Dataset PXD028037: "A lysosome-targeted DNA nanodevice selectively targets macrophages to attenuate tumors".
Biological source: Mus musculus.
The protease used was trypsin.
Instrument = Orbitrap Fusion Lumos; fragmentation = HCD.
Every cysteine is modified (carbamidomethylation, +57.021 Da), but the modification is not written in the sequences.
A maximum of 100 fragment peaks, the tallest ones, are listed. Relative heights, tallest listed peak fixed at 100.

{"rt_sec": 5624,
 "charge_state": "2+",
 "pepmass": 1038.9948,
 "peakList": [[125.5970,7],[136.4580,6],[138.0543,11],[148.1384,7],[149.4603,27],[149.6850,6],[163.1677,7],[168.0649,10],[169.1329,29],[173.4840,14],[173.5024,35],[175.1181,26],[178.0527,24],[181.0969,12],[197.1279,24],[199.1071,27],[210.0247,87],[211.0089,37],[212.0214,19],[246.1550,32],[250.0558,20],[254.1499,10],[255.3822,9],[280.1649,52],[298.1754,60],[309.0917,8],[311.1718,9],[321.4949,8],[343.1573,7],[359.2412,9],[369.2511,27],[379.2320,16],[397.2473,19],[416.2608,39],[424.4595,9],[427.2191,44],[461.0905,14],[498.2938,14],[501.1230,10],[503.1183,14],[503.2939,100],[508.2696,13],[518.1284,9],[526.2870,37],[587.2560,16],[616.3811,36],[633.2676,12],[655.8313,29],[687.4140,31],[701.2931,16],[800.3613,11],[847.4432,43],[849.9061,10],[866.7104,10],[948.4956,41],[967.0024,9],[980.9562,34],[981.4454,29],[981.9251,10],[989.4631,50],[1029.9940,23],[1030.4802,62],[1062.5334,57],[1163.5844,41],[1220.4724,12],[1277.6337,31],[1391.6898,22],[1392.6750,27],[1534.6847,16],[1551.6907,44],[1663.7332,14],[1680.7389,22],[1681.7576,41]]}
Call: VPTVECNNTNTCALSGLAR (prob. 0.99)
Mods: only the fixed ones
Molecular formula: C83H141N27O31S2
Error: +1.1 ppm
Bond coverage: 18 of 18
Protein's organism: Mus musculus
Measured neutral mass: 2075.975 Da
Order not shown by the fragments: none
Fragment matches: 175.1181 y1, 246.1550 y2, 359.2412 y3, 416.2608 y4, 503.2939 y5, 616.3811 y6, 687.4140 y7, 847.4432 y8, 948.4956 y9, 1062.5334 y10, 1163.5844 y11, 1277.6337 y12, 1391.6898 y13, 1551.6907 y14, 1680.7389 y15, 989.4631 y18++, 197.1279 b2, 298.1754 b3, 397.2473 b4, 526.2870 b5, 800.3613 b7, 1534.6847 y14-NH3, 1663.7332 y15-NH3, 980.9562 y18-NH3++, 280.1649 b3-H2O, 379.2320 b4-H2O, 508.2696 b5-H2O, 169.1329 a2, 369.2511 a4, 498.2938 a5, 1029.9940 precursor-H2O++, 1030.4802 precursor-NH3++, 181.0969 int. PT-H2O, 199.1071 int. PT, 427.2191 int. PTVE, 701.2931 int. PTVECN